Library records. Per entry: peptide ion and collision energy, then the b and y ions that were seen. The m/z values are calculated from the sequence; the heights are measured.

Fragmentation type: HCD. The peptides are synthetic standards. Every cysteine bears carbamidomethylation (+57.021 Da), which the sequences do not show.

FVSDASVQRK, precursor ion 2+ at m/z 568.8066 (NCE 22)
247.144	500	b2
445.738	999	y8^2
688.410	250	y6
890.469	999	y8

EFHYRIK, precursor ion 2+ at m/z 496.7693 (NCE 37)
147.113	100	y1
260.197	60	y2
358.714	939	y5^2
367.174	90	b5^2
414.177	110	b3
416.298	230	y3
423.716	120	b6^2
432.248	110	y6^2
579.361	999	y4
716.420	420	y5
733.342	40	b5
846.426	30	b6
863.489	30	y6

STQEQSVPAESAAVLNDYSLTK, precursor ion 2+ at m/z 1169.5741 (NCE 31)
189.087	20	b2
248.160	40	y2
317.146	110	b3
361.245	20	y3
446.188	240	b4
448.277	90	y4
574.247	100	b5
611.340	90	y5
661.279	100	b6
726.367	80	y6
760.347	70	b7
840.410	210	y7
953.494	250	y8
1011.505	20	y19^2
1052.562	130	y9
1123.599	110	y10
1194.636	50	y11
1281.668	110	y12
1410.711	40	y13
1481.748	40	y14
1578.801	999	y15
1677.869	30	y16
1764.901	60	y17

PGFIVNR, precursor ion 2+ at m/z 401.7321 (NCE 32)
155.081	380	b2
175.119	330	y1
289.162	70	y2
302.150	150	b3
388.230	260	y3
415.234	20	b4
501.314	310	y4
648.383	310	y5
705.404	999	y6

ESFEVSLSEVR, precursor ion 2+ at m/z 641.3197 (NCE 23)
175.119	40	y1
217.082	60	b2
274.187	60	y2
364.150	70	b3
403.230	70	y3
459.748	20	y8^2
490.262	280	y4
493.193	150	b4
533.282	120	y9^2
576.798	10	y10^2
592.261	130	b5
603.346	190	y5
679.293	30	b6
690.378	999	y6
789.446	440	y7
792.377	20	b7
918.489	180	y8
1065.557	80	y9

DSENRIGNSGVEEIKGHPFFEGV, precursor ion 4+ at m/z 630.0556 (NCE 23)
118.086	60	y1
175.108	60	y2
203.066	70	b2
386.683	10	b7^2
487.220	20	b9^2
565.803	10	y10^2
630.325	999	y11^2
694.308	20	b13^2
694.846	10	y12^2
695.340	40	y6
729.371	130	y20^3
772.385	220	y21^3
772.891	110	y14^2
781.705	50	b21^3
800.712	60	b22^3
801.396	50	y22^3
816.407	50	y15^2
873.428	20	y16^2
901.939	60	y17^2

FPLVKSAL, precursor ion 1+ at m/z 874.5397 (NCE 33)
245.128	450	b2
358.213	999	b3
418.266	609	y4
457.281	779	b4
517.334	260	y5
585.376	250	b5
672.408	260	b6
727.471	110	y7
743.445	200	b7